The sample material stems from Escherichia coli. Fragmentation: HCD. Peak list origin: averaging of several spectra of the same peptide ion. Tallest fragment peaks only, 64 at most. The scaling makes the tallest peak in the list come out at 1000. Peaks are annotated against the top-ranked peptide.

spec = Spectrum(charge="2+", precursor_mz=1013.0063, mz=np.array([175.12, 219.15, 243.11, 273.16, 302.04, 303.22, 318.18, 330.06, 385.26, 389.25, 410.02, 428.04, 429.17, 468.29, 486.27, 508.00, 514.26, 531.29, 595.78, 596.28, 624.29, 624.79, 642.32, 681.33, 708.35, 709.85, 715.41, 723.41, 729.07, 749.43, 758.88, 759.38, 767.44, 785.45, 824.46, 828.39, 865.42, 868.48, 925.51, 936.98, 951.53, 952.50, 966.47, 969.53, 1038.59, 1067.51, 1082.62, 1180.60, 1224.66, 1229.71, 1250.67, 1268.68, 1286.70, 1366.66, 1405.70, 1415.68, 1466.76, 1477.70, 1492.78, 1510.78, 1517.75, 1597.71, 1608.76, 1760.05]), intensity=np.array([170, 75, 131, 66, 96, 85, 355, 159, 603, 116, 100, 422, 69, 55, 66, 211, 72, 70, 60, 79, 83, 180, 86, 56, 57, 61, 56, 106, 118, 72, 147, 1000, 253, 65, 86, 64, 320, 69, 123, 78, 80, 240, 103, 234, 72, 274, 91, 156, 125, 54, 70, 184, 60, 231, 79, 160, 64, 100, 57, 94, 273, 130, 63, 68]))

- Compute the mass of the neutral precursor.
  The expression (m/z − 1.00728) × 2 evaluates to 2023.998 Da.

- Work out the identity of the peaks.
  [(385.26, "y3"), (318.18, "b3"), (865.42, "y7"), (1067.51, "y9"), (767.44, "y7-H3PO4"), (969.53, "y9-H3PO4"), (1366.66, "y12"), (1268.68, "y12-H3PO4"), (175.12, "y1"), (1180.60, "y10"), (966.47, "y8"), (1477.70, "y13-NH3"), (1510.78, "y14-H3PO4"), (1082.62, "y10-H3PO4"), (642.32, "b6-NH3"), (514.26, "b5-NH3"), (531.29, "b5"), (429.17, "int. NQGE"), (868.48, "y8-H3PO4"), (828.39, "b8-NH3"), (1608.76, "y14"), (468.29, "y4-H3PO4")]

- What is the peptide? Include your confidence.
  LGFVNQGEITTPTTT[Phospho]PIR
Posterior probability: 0.90

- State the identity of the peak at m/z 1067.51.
  m/z 1067.51 is assigned as y9, that is, the last 9 residues (TTPTTTPIR), charge 1+.

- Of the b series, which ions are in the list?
  b3 and b5.

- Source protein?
  Probable acyltransferase FabY (fabY, P0ADQ2), residues 136 to 153.